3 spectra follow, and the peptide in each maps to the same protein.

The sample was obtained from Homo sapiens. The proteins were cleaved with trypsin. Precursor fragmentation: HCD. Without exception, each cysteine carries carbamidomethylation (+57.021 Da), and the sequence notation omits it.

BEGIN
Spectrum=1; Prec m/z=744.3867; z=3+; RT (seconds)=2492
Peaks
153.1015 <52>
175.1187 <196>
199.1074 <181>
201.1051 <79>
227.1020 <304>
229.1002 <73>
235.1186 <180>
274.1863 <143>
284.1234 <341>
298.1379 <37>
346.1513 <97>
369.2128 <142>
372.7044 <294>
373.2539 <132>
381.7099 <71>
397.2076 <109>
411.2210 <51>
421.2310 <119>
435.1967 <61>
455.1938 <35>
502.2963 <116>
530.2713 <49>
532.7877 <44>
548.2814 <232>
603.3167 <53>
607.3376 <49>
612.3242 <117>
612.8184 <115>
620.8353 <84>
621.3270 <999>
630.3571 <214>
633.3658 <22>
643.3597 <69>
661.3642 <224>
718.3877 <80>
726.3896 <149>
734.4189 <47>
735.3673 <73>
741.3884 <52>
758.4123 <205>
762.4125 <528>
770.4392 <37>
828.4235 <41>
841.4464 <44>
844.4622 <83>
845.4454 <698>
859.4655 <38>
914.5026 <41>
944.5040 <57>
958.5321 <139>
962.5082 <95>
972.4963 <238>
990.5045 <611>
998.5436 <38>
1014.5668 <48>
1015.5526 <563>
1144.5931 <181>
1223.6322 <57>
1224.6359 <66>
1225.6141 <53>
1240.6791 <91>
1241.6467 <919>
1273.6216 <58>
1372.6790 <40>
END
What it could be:
1. HPEAILTPMPEGLSQQQ[Deamidated]VVR: 0.95
Ion assignments: 175.1187 is y1, 199.1074 is int TP, 201.1051 is int PM-CO, 227.1020 is int PE, 229.1002 is int PM, 235.1186 is b2, 274.1863 is y2, 284.1234 is int PEG, 298.1379 is int PEA, 346.1513 is b3-H2O, 372.7044 is b7-H2O²⁺, 373.2539 is y3, 381.7099 is b7²⁺, 397.2076 is int PEGL, 411.2210 is int PEAI, 421.2310 is b8-H2O²⁺, 435.1967 is b4, 455.1938 is int PMPE, 502.2963 is y4, 530.2713 is b5-H2O, 548.2814 is b5, 612.3242 is y11-H2O²⁺, 612.8184 is y11-NH3²⁺, 621.3270 is y11²⁺, 630.3571 is y5, 633.3658 is a6, 643.3597 is b6-H2O, 661.3642 is b6, 734.4189 is a7, 735.3673 is y13²⁺, 741.3884 is y6-NH3, 758.4123 is y6, 762.4125 is b7, 828.4235 is y7-NH3, 841.4464 is b8-H2O, 845.4454 is y7, 859.4655 is b8, 958.5321 is y8, 962.5082 is a9, 972.4963 is b9-H2O, 990.5045 is b9, 1015.5526 is y9, 1144.5931 is y10, 1223.6322 is y11-H2O, 1224.6359 is y11-H2O M+1, 1241.6467 is y11, 1273.6216 is b12, 1372.6790 is y12

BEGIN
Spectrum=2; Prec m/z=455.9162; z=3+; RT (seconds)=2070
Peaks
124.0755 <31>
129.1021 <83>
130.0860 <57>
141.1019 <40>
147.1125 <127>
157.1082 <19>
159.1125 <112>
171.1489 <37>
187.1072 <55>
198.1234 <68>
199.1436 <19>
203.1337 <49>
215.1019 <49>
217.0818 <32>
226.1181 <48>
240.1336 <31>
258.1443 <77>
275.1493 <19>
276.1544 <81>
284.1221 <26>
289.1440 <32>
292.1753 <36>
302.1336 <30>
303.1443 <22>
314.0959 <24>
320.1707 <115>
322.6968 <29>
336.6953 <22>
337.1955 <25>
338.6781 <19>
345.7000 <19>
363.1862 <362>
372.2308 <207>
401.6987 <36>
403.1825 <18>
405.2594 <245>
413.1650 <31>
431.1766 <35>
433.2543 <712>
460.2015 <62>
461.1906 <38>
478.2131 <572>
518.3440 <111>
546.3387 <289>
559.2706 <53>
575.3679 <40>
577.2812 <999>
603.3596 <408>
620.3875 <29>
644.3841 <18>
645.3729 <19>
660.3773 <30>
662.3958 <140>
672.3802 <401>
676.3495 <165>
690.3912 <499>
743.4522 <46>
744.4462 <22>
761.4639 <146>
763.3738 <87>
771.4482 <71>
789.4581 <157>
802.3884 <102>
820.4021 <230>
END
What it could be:
1. RYILGSVVDSEK: 0.99
Ion assignments: 129.1021 is y1-H2O, 130.0860 is y1-NH3, 147.1125 is y1, 159.1125 is int SV-CO, 171.1489 is int VV-CO, 187.1072 is int SV, 199.1436 is int VV, 215.1019 is int VD, 217.0818 is int SE, 258.1443 is y2-H2O, 276.1544 is y2, 284.1221 is int VDS-H2O, 289.1440 is y5²⁺, 292.1753 is a2, 302.1336 is int VDS, 303.1443 is b2-NH3, 320.1707 is b2, 336.6953 is b6-H2O²⁺, 338.6781 is y6²⁺, 345.7000 is b6²⁺, 363.1862 is y3, 401.6987 is y8-H2O²⁺, 405.2594 is a3, 431.1766 is int VDSE, 433.2543 is b3, 460.2015 is y4-H2O, 461.1906 is y4-NH3, 478.2131 is y4, 518.3440 is a4, 546.3387 is b4, 559.2706 is y5-H2O, 575.3679 is a5, 577.2812 is y5, 603.3596 is b5, 662.3958 is a6, 672.3802 is b6-H2O, 676.3495 is y6, 690.3912 is b6, 761.4639 is a7, 763.3738 is y7, 771.4482 is b7-H2O, 789.4581 is b7, 802.3884 is y8-H2O, 820.4021 is y8

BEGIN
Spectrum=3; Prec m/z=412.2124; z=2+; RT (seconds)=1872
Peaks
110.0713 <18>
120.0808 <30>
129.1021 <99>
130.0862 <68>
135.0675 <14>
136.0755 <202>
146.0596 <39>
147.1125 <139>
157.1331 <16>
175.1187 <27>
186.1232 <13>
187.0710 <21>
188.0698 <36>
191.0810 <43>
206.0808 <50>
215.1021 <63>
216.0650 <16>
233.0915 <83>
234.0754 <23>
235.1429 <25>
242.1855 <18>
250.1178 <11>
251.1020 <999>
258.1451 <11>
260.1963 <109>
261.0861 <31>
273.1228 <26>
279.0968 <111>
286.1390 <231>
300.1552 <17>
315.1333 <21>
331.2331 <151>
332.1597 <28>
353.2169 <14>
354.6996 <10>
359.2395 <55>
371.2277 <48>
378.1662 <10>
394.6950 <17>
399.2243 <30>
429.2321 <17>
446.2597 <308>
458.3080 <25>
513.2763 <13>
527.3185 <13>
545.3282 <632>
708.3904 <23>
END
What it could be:
1. N[Deamidated]YVDALK: 0.99
Ion assignments: 129.1021 is y1-H2O, 130.0862 is y1-NH3, 136.0755 is Y immonium, 147.1125 is y1, 187.0710 is int DA, 215.1021 is int VD, 242.1855 is y2-H2O, 251.1020 is a2, 260.1963 is y2, 261.0861 is b2-H2O, 279.0968 is b2, 286.1390 is int VDA, 300.1552 is int DAL, 331.2331 is y3, 354.6996 is y6²⁺, 378.1662 is b3, 399.2243 is int VDAL, 429.2321 is y4-NH3, 446.2597 is y4, 527.3185 is y5-H2O, 545.3282 is y5, 708.3904 is y6

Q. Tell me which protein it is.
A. Rho guanine nucleotide exchange factor 10 (ARHGEF10, O15013).

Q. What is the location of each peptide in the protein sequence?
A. HPEAILTPMPEGLSQQQVVR (403-422), RYILGSVVDSEK (423-434), NYVDALK (435-441).

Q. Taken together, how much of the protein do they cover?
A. Coverage: 39 of 1369 residues, 3%.